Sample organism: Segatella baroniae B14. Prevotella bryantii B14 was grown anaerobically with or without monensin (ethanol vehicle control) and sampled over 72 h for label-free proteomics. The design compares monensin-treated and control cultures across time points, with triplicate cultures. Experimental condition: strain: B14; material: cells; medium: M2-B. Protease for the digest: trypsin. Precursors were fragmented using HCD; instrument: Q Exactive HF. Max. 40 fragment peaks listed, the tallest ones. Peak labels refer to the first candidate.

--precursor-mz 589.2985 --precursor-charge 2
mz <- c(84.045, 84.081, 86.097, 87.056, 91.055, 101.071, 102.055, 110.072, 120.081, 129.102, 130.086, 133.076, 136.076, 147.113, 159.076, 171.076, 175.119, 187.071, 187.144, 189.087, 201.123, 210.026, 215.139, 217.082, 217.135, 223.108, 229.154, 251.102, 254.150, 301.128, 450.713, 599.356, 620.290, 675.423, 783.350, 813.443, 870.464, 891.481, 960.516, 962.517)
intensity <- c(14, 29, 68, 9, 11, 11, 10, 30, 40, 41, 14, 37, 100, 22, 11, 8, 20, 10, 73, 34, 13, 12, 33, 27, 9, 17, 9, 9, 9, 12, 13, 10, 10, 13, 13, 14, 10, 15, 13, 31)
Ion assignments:
84.081 → immonium K-NH3
86.097 → immonium L/I
87.056 → immonium N
129.102 → y1-H2O
130.086 → y1-NH3
147.113 → y1
First choice: C(cam)NAATLTDALK
Probability correct: 60%
Close rivals: SEFDVTHLTK via the M+1 peak [20%]; something else [20%]
More than one sequence is compatible with the scan.
Precursor neutral mass: 1176.582 Da